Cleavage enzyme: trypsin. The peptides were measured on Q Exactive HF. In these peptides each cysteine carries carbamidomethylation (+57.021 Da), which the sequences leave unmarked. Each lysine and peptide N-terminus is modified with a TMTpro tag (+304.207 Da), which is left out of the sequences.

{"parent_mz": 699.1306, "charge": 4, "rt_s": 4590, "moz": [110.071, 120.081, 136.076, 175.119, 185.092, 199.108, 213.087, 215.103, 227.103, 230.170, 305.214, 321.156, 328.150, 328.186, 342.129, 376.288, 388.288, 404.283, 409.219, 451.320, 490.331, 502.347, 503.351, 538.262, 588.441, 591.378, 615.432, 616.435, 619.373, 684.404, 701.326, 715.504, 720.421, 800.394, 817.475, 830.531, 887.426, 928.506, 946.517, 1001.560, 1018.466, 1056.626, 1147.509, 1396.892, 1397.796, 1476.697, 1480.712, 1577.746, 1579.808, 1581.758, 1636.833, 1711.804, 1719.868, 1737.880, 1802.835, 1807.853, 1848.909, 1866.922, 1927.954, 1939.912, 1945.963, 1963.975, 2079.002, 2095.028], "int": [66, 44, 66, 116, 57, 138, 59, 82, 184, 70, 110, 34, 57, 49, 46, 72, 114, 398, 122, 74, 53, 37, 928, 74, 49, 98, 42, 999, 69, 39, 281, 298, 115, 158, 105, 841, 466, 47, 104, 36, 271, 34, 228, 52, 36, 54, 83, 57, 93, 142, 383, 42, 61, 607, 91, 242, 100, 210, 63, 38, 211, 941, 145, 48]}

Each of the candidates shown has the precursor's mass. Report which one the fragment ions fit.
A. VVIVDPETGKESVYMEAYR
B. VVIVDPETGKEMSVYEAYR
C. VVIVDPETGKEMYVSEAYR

Pick B, VVIVDPETGKEMSVYEAYR. The b and y ion matches total 17 for A, 20 for B and 18 for C.

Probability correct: 99%
Peak labels: 175.119 y1, 409.219 y3, 538.262 y4, 701.326 y5, 800.394 y6, 887.426 y7, 1018.466 y8, 1147.509 y9, 1579.808 y10, 1636.833 y11, 1737.880 y12, 1866.922 y13, 1963.975 y14, 2079.002 y15, 404.283 b1, 503.351 b2, 616.435 b3, 715.504 b4, 830.531 b5, 1056.626 b7, 321.156 y2-NH3, 1719.868 y12-H2O, 1848.909 y13-H2O, 1945.963 y14-H2O, 376.288 a1, 588.441 a3, 185.092 int(DP-CO), 199.108 int(PE-CO), 213.087 int(DP), 215.103 int(VD), 227.103 int(PE), 328.150 int(PET), 328.186 int(IVD), 342.129 int(DPE), 490.331 int(GK), 591.378 int(TGK), 619.373 int(GKE), 720.421 int(ETGK), 817.475 int(PETGK), 946.517 int(PETGKE), 136.076 Imm-Y, 305.214 whole tag